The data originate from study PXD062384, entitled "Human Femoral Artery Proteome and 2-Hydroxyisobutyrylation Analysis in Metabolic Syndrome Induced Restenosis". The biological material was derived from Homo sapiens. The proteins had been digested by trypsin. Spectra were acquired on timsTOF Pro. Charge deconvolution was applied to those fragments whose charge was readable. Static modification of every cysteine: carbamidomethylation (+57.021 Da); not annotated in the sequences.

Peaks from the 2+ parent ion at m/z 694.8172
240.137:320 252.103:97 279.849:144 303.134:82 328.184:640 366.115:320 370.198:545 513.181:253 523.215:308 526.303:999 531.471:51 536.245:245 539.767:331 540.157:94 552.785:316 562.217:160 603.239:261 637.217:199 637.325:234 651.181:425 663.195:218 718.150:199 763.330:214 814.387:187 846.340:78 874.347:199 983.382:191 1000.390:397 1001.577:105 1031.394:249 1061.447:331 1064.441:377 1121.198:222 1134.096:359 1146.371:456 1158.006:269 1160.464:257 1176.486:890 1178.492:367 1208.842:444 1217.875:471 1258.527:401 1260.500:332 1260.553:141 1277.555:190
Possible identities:
#1 LVDSCCQHLEK - firm
PTMs: only the fixed ones
Calculated mass: 1387.6224 Da
Mass error: -1.9 ppm
Matched intensity: 31%
Backbone bonds with an ion: 5 of 10
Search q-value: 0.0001
Measured neutral mass: 1387.620 Da
Ions assigned:
328.18 b3
526.30 y4
637.33 y5-NH3
814.39 y6
983.38 b8-NH3
1000.39 b8
1061.45 y8
1176.49 y9
1258.53 y10-NH3